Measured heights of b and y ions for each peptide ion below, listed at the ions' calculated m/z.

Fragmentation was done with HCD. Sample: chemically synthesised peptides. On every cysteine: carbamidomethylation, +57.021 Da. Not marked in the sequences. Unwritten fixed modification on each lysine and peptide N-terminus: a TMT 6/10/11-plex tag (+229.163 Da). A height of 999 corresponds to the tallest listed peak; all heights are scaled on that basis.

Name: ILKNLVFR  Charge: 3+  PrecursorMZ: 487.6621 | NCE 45
(175.119, 819) y1
(322.187, 140) y2
(343.254, 370) b1
(407.302, 400) b3^2
(421.256, 70) y3
(456.338, 210) b2
(464.323, 999) b4^2
(503.324, 30) y6^2
(520.865, 230) b5^2
(534.340, 90) y4
(559.866, 80) y7^2
(570.399, 40) b6^2
(648.383, 110) y5
(927.639, 20) b4
(1118.725, 20) y7

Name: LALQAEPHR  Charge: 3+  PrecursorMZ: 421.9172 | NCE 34
(156.593, 10) y2^2
(175.119, 290) y1
(205.119, 150) y3^2
(312.178, 110) y2
(343.254, 210) b1
(409.231, 869) y3
(414.291, 999) b2
(527.375, 589) b3
(538.273, 100) y4
(609.310, 260) y5
(655.434, 220) b4
(726.471, 80) b5
(737.369, 40) y6
(855.514, 10) b6

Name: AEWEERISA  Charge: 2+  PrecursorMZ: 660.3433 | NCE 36
(177.087, 208) y2
(301.207, 302) b1
(430.250, 479) b2
(446.272, 146) y4
(515.761, 458) b6^2
(575.315, 448) y5
(615.819, 198) b8^2
(616.329, 614) b3
(745.372, 999) b4
(874.414, 416) b5
(890.437, 395) y7
(1019.479, 270) y8

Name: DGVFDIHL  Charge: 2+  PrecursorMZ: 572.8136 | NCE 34
(132.102, 20) y1
(269.161, 460) y2
(345.197, 40) b1
(382.245, 110) y3
(402.219, 20) b2
(501.287, 120) b3
(507.266, 110) b7^2
(648.355, 50) b4
(763.382, 999) b5
(876.466, 310) b6

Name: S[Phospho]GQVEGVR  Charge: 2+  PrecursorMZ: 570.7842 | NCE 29
(175.119, 919) y1
(274.187, 100) y2
(331.209, 999) y3
(397.169, 559) b1
(460.251, 340) y4
(559.320, 200) y5
(582.249, 260) b3
(681.317, 240) b4
(687.378, 80) y6
(744.400, 579) y7
(810.360, 589) b5
(867.381, 320) b6
(966.450, 320) b7

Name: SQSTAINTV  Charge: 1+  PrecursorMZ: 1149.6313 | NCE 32
(317.202, 120) b1
(333.177, 20) y3
(445.261, 220) b2
(532.293, 220) b3
(633.341, 440) b4
(704.378, 999) b5
(817.462, 609) b6
(931.505, 370) b7
(1032.552, 140) b8

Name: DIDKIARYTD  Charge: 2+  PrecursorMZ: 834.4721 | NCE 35
(235.092, 30) y2
(345.197, 490) b1
(458.281, 110) b2
(522.329, 110) b5^2
(548.322, 999) y7^2
(554.257, 100) y4
(557.847, 120) b6^2
(573.308, 739) b3
(625.294, 120) y5
(635.898, 470) b7^2
(662.377, 899) y9^2
(717.429, 100) b8^2
(738.378, 90) y6
(767.953, 340) b9^2
(930.566, 100) b4
(1043.650, 50) b5
(1095.636, 440) y7
(1114.687, 50) b6
(1210.663, 70) y8
(1323.747, 210) y9

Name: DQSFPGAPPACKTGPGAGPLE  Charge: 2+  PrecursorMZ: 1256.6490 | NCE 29
(345.197, 150) b1
(358.197, 30) y3
(415.219, 30) y4
(473.256, 80) b2
(486.256, 10) y5
(560.288, 180) b3
(640.330, 130) y7
(697.352, 100) y8
(707.356, 669) b4
(790.919, 110) y14^2
(798.399, 40) y9
(804.409, 30) b5
(857.953, 80) b12^2
(861.430, 130) b6
(903.474, 140) y17^2
(908.477, 50) b13^2
(932.468, 999) b7
(936.988, 100) b14^2
(977.009, 30) y18^2
(985.514, 20) b15^2
(1014.025, 100) b16^2
(1029.520, 50) b8
(1049.543, 410) b17^2
(1078.054, 270) b18^2
(1126.573, 20) b9
(1155.657, 40) y10
(1183.122, 240) b20^2
(1197.610, 40) b10
(1315.688, 40) y11
(1357.641, 10) b11
(1386.725, 20) y12
(1483.778, 50) y13
(1580.830, 450) y14
(1651.868, 20) y15
(1708.889, 20) y16
(1714.899, 20) b12
(1805.942, 160) y17
(1815.946, 20) b13
(1872.968, 10) b14

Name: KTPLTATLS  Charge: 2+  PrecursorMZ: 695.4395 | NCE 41
(219.134, 70) y2
(449.810, 679) b4^2
(500.334, 999) b5^2
(535.852, 420) b6^2
(586.376, 110) b7^2
(587.428, 180) b1
(688.476, 100) b2
(898.613, 40) b4
(999.660, 40) b5
(1070.697, 30) b6
(1171.745, 10) b7

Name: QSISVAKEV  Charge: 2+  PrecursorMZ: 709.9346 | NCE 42
(358.229, 889) b1
(445.261, 999) b2
(558.345, 579) b3
(586.874, 260) b7^2
(604.387, 310) y3
(645.377, 939) b4
(651.395, 310) b8^2
(675.424, 589) y4
(744.445, 559) b5
(774.492, 150) y5
(815.482, 519) b6
(861.524, 470) y6
(974.608, 170) y7
(1061.640, 270) y8

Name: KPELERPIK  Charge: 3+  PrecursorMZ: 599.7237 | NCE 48
(294.218, 130) b1^2
(371.760, 110) y4^2
(376.276, 949) y1
(407.265, 420) b3^2
(463.807, 80) b4^2
(489.360, 200) y2
(492.824, 100) y6^2
(528.329, 140) b5^2
(586.413, 999) y3
(587.428, 959) b1
(605.871, 110) y8^2
(606.379, 140) b6^2
(742.514, 140) y4
(813.523, 140) b3
(984.640, 50) y6
(1210.736, 230) y8
(1211.751, 150) b6

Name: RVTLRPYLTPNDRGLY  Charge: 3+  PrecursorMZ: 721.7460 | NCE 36
(182.081, 509) y1
(295.165, 150) y2
(386.271, 260) b1
(417.709, 140) y7^2
(428.290, 679) b5^2
(508.288, 999) y4
(558.348, 90) b7^2
(614.890, 110) b8^2
(654.833, 70) y11^2
(665.414, 220) b9^2
(699.471, 80) b4
(737.358, 110) y6
(770.962, 180) b11^2
(828.475, 799) b12^2
(834.410, 709) y7
(889.483, 280) y15^2
(935.458, 350) y8
(1048.542, 230) y9
(1308.658, 350) y11

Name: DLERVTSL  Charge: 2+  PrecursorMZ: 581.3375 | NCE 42
(132.102, 315) y1
(219.134, 558) y2
(320.182, 53) y3
(345.197, 862) b1
(372.216, 820) b4^2
(421.750, 63) b5^2
(458.281, 999) b2
(472.274, 126) b6^2
(515.790, 200) b7^2
(575.351, 221) y5
(587.324, 747) b3
(704.394, 315) y6
(743.425, 32) b4
(817.478, 579) y7

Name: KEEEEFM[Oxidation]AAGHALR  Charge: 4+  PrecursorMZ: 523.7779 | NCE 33
(175.119, 100) y1
(248.653, 230) y4^2
(277.164, 150) y5^2
(288.203, 60) y2
(294.218, 20) b1^2
(312.682, 130) y6^2
(348.201, 60) y7^2
(358.739, 30) b2^2
(359.240, 260) y3
(421.719, 30) y8^2
(423.260, 60) b3^2
(487.782, 210) b4^2
(495.253, 20) y9^2
(496.299, 180) y4
(552.303, 999) b5^2
(553.320, 759) y5
(578.624, 20) b11^3
(624.358, 290) y6
(625.837, 809) b6^2
(695.395, 230) y7
(699.355, 240) b7^2
(734.873, 120) b8^2
(770.392, 30) b9^2
(798.903, 30) b10^2
(842.430, 10) y8